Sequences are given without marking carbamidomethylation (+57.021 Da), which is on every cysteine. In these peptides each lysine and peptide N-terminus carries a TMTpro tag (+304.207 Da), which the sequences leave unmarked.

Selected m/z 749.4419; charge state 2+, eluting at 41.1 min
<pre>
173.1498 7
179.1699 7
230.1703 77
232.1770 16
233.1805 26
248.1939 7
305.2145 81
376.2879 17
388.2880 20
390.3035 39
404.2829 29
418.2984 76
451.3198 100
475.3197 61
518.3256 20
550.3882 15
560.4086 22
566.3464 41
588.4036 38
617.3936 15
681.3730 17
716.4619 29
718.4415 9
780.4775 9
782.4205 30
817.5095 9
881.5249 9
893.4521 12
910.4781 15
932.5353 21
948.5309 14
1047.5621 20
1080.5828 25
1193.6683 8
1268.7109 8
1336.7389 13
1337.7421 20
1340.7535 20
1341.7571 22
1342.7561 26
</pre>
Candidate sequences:
1. LGIQTDDK (confidence 0.99)
PTMs: only the fixed ones; Formula: C53[13C]14H114N12[15N]4O21; Theoretical neutral mass: 1496.8696 Da; Mass error: -0.2 ppm; Explained intensity: 61%; Cleavages seen: 7 of 7; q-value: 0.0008; Neutral mass: 1496.869 Da; Order not fixed by the main ion series: none
Ion assignments:
cleaved tag 305.2145
a1 390.3035
b1 418.2984
y1 451.3198
b2 475.3197
a3 560.4086
y2 566.3464
b3 588.4036
y3 681.3730
b4 716.4619
y4 782.4205
b5 817.5095
y5-NH3 893.4521
y5 910.4781
b6 932.5353
b7 1047.5621
y7 1080.5828

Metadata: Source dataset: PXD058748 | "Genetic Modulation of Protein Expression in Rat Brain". Sample species: Rattus norvegicus. Experimental condition: material: whole brain. The peptides result from digestion with trypsin. Instrument used: Orbitrap Fusion. Fragmentation used: HCD.